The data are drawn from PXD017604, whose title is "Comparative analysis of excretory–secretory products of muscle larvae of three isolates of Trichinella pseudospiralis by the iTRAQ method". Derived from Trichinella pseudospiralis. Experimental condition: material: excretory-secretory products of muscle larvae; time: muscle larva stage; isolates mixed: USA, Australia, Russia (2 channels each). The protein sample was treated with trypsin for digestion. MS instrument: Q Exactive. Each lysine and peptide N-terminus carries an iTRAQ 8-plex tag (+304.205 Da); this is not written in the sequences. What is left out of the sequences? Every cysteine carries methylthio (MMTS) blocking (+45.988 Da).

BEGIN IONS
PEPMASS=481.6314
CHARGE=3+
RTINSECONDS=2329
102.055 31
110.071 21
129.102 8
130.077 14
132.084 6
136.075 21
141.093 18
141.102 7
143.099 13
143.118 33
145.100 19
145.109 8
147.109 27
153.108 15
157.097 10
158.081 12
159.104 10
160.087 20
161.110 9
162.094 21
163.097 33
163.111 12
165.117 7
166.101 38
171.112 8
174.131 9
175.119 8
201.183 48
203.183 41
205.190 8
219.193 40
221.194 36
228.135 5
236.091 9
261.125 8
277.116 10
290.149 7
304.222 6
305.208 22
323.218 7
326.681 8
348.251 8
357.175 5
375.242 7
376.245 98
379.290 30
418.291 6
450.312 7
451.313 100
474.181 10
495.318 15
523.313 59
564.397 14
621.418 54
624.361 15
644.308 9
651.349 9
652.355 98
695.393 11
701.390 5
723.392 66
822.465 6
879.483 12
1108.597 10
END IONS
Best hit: AFEAVGLK, probability 0.99
Mods: only the fixed ones | Chemical formula: C53[13C]14H111N15[15N]2O17 | Monoisotopic mass: 1441.8754 Da | Bond coverage: 7 of 7 | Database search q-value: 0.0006 | Species: Trichinella pseudospiralis | Neutral mass: 1441.872 Da
What each peak is: 102.06 (imm E); 129.10 (int(VG-CO)); 143.12 (int(AV-CO)); 157.10 (int(VG)); 171.11 (int(AV)); 277.12 (int(FE)); 305.21 (intact tag); 348.25 (a1); 357.18 (int(EAVG)); 376.25 (b1); 451.31 (y1); 495.32 (a2); 523.31 (b2); 564.40 (y2); 621.42 (y3); 624.36 (a3); 652.36 (b3); 695.39 (a4); 723.39 (b4); 822.47 (b5); 879.48 (b6)